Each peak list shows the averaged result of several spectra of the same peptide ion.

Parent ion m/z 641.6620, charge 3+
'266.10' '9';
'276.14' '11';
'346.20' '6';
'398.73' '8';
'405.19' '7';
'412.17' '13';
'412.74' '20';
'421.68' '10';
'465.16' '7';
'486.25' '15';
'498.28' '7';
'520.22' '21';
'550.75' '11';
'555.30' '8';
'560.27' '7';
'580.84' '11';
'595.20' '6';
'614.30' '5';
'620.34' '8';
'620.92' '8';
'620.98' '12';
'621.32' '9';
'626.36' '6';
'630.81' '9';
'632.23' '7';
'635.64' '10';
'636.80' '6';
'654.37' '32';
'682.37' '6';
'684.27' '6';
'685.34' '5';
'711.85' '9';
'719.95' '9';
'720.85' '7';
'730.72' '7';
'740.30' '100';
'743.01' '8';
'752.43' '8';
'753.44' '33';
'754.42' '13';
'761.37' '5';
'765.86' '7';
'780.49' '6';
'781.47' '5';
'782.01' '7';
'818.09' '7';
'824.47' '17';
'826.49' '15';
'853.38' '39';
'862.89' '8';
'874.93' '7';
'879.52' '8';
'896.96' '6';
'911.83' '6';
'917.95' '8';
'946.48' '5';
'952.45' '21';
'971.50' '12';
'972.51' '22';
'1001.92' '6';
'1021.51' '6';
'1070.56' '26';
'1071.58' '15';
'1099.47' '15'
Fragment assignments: 405.19 is y3 +EEK, 520.22 is y4 +D, 740.30 is y6 +GY, 853.38 is y7 +L, 952.45 is y8 +V, 1099.47 is y9 +M(ox), 498.28 is b4, 555.30 is b5 +G, 654.37 is b6 +V, 753.44 is b7 +V, 824.47 is b8 +A, 412.74 is b8++, 971.50 is b9 +M(ox), 486.25 is b9++, 1070.56 is b10 +V, 761.37 is y14-NH3++, 626.36 is a6, 635.64 is p-H2O+++, 1071.58 is b10 isotope
Suggested sequence: MRPLGVVAM(ox)VLGYDEEK, almost certain, 99%
Calculated mass: 1921.9642 Da | Intensity explained: 52% | Cleavages seen: 10 of 16

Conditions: Organism of origin: Zea mays. Frag. method: CID.